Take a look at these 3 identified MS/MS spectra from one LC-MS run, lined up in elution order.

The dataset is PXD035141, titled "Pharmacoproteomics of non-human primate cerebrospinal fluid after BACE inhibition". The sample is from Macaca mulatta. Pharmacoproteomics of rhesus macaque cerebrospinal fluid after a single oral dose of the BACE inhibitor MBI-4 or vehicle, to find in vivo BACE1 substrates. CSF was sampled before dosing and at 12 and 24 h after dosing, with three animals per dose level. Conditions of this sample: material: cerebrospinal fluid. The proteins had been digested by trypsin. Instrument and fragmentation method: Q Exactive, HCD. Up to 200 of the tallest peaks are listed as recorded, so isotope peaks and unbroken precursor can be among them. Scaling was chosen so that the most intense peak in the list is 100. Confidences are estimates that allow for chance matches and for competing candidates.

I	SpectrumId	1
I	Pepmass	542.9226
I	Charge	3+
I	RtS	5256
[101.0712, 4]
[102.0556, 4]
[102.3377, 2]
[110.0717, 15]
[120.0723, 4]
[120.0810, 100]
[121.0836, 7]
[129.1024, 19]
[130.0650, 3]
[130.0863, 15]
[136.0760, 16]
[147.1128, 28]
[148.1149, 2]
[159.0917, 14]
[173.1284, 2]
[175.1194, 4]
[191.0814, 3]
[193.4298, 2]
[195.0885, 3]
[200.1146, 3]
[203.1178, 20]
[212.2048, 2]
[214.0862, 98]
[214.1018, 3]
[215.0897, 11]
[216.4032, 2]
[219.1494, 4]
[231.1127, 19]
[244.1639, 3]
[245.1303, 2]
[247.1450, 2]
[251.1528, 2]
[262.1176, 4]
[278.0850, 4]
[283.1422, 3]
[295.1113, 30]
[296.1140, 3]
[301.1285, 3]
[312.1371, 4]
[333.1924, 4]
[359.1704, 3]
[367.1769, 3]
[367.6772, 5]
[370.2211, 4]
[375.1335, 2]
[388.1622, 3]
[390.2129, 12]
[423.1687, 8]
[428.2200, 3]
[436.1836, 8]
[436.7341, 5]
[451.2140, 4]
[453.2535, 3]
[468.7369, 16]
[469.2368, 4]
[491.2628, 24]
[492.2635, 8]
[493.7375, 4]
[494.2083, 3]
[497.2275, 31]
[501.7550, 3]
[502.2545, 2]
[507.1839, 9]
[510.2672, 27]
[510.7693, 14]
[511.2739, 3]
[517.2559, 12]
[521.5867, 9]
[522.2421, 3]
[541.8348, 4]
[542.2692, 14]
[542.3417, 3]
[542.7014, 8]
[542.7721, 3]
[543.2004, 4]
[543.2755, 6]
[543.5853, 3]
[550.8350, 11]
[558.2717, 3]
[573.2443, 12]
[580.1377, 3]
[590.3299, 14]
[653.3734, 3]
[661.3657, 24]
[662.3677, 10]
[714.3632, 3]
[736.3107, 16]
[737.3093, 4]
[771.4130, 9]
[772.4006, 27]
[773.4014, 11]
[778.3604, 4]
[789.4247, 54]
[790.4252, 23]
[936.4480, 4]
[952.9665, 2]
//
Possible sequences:
#1 [+43.0058]-RLGM[+15.9949]FNIYHC[+57.0215]EK - 0.90
Mods: carbamylation on the N-terminus, oxidation on M4 and carbamidomethylation on C10
Theoretical neutral mass: 1625.7443 Da
Error: +1.0 ppm
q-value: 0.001
Measured neutral mass: 1625.746 Da
Fragment assignments: 102.0556 = imm E; 110.0717 = imm H; 120.0810 = imm F; 121.0836 = imm F 13C; 129.1024 = y1-H2O; 130.0863 = y1-NH3; 136.0760 = imm Y; 147.1128 = y1; 148.1149 = y1 13C; 200.1146 = b1; 370.2211 = b3; 436.1836 = y3; 453.2535 = b4-CH4SO; 517.2559 = b4; 521.5867 = prec-CH4SO+++; 522.2421 = internal M[+15.9949]FNI; 573.2443 = y4; 736.3107 = y5; 737.3093 = y5 13C; 778.3604 = b6

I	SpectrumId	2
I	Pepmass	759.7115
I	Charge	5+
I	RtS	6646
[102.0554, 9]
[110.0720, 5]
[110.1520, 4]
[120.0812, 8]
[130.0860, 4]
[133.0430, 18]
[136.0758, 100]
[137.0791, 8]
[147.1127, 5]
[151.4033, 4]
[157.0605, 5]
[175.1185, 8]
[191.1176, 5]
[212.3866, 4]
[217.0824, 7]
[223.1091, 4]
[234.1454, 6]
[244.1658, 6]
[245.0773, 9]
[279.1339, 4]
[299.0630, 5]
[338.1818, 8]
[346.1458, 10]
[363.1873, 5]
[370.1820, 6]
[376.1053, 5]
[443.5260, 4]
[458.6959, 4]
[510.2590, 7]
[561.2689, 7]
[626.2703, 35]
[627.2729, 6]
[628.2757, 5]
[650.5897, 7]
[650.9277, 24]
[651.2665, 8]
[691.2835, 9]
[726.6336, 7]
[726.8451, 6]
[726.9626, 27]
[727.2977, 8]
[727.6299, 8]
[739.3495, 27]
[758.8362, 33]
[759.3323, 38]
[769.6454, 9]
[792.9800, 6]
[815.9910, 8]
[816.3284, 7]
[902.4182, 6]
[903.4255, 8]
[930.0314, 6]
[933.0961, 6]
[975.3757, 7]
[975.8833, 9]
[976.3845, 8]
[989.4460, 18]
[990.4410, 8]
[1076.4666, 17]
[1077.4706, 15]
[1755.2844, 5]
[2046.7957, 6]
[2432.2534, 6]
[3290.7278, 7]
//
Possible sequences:
#1 C[+57.0215]HQGYELHRDGFSC[+57.0215]SDIDEC[+57.0215]SYSSYLC[+57.0215]QYR with an M+2 precursor - 0.90
Mods: carbamidomethylation on C1, carbamidomethylation on C14, carbamidomethylation on C20 and carbamidomethylation on C27
Theoretical neutral mass: 3791.5134 Da
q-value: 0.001
Measured neutral mass: 3793.521 Da (M+2 peak)
Fragment assignments: 102.0554 = imm E; 110.0720 = imm H; 120.0812 = imm F; 133.0430 = a1; 136.0758 = imm Y; 137.0791 = imm Y 13C; 175.1185 = y1; 217.0824 = internal DE-CO; 245.0773 = internal DE; 338.1818 = y2; 370.1820 = y5++; 626.2703 = y4; 627.2729 = y4 13C; 628.2757 = y4 13C2; 650.5897 = b16+++; 650.9277 = b16+++ 13C; 651.2665 = b16+++ 13C2; 726.6336 = b18+++; 726.9626 = b18+++ 13C; 727.2977 = y29^5; 739.3495 = y5; 769.6454 = b19+++; 902.4182 = y6; 903.4255 = y6 13C; 975.3757 = b16++; 975.8833 = b16++ 13C; 976.3845 = b16++ 13C2; 989.4460 = y7; 990.4410 = y7 13C; 1076.4666 = y8; 1077.4706 = y8 13C

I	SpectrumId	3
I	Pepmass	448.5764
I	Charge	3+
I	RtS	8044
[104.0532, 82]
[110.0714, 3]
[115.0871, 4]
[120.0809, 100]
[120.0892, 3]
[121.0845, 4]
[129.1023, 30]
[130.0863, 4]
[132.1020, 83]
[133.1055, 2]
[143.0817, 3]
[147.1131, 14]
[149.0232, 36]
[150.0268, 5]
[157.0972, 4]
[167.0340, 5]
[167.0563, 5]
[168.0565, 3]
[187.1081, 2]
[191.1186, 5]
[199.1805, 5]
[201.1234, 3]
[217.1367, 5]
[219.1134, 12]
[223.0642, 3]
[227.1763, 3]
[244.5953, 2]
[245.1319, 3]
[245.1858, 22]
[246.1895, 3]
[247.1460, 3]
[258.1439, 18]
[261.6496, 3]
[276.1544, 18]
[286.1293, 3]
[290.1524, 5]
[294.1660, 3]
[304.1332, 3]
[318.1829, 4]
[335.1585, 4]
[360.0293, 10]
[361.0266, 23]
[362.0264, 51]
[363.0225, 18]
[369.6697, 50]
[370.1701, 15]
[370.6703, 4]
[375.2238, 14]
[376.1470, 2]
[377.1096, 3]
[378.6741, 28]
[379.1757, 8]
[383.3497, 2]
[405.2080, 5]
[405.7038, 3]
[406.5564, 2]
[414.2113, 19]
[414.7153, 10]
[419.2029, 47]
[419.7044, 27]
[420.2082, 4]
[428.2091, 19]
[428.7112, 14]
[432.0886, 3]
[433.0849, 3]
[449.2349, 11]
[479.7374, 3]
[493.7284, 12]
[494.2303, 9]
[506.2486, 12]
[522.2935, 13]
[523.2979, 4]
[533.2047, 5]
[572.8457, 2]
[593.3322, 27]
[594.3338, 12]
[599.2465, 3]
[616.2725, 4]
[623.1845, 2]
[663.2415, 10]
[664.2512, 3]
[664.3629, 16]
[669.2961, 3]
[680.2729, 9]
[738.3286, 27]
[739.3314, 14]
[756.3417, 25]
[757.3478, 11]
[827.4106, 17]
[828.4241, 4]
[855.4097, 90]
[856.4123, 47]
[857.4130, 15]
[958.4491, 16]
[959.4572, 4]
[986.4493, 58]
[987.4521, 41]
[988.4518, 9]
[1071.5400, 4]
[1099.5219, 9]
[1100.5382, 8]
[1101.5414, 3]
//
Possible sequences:
#1 RHPDYSVMLLL - 0.99
Mods: none
Theoretical neutral mass: 1342.7067 Da
Error: +0.5 ppm
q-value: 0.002
Measured neutral mass: 1342.707 Da
Termini: one end was not made by the enzyme
Fragment assignments: 104.0532 = imm M; 110.0714 = imm H; 132.1020 = y1; 133.1055 = y1 13C; 187.1081 = b3-H2O++; 217.1367 = internal ML-CO; 227.1763 = y2-H2O; 245.1319 = internal ML; 245.1858 = y2; 246.1895 = y2 13C; 276.1544 = b2-H2O; 294.1660 = b2; 335.1585 = b5++; 369.6697 = b6-H2O++; 370.1701 = b6-H2O++ 13C; 370.6703 = b6-H2O++ 13C2; 376.1470 = internal PDY; 378.6741 = b6++; 379.1757 = b6++ 13C; 419.2029 = b7-H2O++; 419.7044 = b7-H2O++ 13C; 420.2082 = b7-H2O++ 13C2; 428.2091 = b7++; 428.7112 = b7++ 13C; 493.7284 = b8++; 494.2303 = b8++ 13C; 506.2486 = b4; 738.3286 = b6-H2O; 739.3314 = b6-H2O 13C; 756.3417 = b6; 757.3478 = b6 13C; 827.4106 = a7; 855.4097 = b7; 856.4123 = b7 13C; 857.4130 = b7 13C2; 958.4491 = a8; 959.4572 = a8 13C; 986.4493 = b8; 987.4521 = b8 13C; 988.4518 = b8 13C2